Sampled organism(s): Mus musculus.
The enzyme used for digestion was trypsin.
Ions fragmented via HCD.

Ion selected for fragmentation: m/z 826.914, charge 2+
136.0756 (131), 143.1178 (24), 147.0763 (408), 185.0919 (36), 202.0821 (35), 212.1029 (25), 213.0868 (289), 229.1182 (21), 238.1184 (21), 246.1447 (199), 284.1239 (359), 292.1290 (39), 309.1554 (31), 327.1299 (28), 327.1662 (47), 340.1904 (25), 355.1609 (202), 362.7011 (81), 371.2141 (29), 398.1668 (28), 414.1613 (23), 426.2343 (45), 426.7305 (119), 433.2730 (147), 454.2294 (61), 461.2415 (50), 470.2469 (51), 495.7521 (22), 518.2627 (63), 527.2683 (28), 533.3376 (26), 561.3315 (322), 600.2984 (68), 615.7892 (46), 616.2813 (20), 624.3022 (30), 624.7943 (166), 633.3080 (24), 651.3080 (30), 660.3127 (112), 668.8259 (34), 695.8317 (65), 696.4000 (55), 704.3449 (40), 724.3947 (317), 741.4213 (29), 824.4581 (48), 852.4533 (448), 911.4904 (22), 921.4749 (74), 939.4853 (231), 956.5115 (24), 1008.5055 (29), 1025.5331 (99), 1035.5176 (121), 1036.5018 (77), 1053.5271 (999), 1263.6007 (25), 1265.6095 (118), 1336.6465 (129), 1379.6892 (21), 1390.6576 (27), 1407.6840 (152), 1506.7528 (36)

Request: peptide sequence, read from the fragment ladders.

Given a precursor m/z of 826.914 and a charge of 2+, the neutral mass equals 1651.813 Da.

The y series goes from the C-terminus, and its starting value is water plus a proton (19.018):
y1 147.0763: +128.0585 = Q
y2 246.1447: +99.0684 = V
y? 600.2984: +354.1537 = a gap (residues unknown)
Final y -> MH+: 1052.52 = a gap (residues unknown)

b ladder, read from the N-terminal end, beginning with a proton (1.007):
b1 433.2730: +432.2657 = Q with the terminal +304.21
b2 561.3315: +128.0585 = Q
b3 724.3947: +163.0632 = Y
b4 852.4533: +128.0586 = Q
b5 939.4853: +87.0320 = S
b6 1053.5271: +114.0418 = N
b8 1265.6095: +212.0824 = a gap that may be D + P (this step gives no order)
b9 1336.6465: +71.0370 = A
b10 1407.6840: +71.0375 = A
b11 1506.7528: +99.0688 = V
MH+ - H2O - last b ion: 128.06 = Q

That gives (tmtpro)-QQYQSN[212.0824]AAVQ; these steps do not settle the rest.

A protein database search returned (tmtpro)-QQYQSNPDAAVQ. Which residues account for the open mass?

PD weighs 212.080, for the gap of 212.0824.
Total: 1651.813 Da calculated, 1651.813 Da from the precursor.

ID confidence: 99%
Marked peaks: 136.0756: imm(Y); 147.0763: y1; 185.0919: PD-CO internal; 202.0821: SN internal; 212.1029: NP internal; 213.0868: PD internal; 229.1182: y2-NH3; 246.1447: y2; 284.1239: PDA internal; 292.1290: QY internal; 327.1299: NPD internal; 355.1609: PDAA internal; 398.1668: NPDA internal; 414.1613: SNPD internal; 433.2730: b1; 454.2294: PDAAV internal; 533.3376: a2; 561.3315: b2; 600.2984: y6; 696.4000: a3; 724.3947: b3; 824.4581: a4; 852.4533: b4; 911.4904: a5; 921.4749: b5-H2O; 939.4853: b5; 1025.5331: a6; 1035.5176: b6-H2O; 1036.5018: b6-NH3; 1053.5271: b6; 1265.6095: b8; 1336.6465: b9; 1379.6892: a10; 1390.6576: b10-NH3; 1407.6840: b10; 1506.7528: b11